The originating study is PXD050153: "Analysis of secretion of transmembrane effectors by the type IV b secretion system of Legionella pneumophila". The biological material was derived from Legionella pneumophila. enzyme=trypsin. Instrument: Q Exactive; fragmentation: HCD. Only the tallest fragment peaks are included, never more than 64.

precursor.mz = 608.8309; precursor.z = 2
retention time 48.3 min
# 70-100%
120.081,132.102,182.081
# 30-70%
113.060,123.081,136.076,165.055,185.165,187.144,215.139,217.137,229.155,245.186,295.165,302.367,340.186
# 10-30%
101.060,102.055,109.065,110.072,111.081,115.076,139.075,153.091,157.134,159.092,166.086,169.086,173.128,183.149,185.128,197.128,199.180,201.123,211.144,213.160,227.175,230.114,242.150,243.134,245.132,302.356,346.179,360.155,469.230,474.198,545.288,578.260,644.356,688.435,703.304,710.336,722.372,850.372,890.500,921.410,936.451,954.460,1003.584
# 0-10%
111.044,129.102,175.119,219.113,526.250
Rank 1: MLTPLEEGTIL
Estimated confidence: unlikely, 30%
Also possible: MLTPLEEGTII (unlikely, 30%); anything else (possible, 40%)
Ion assignments (best match): 102.055 imm(E), 132.102 y1, 217.137 a2, 227.175 y2-H2O, 245.132 b2, 245.186 y2, 346.179 b3, 954.460 b9-H2O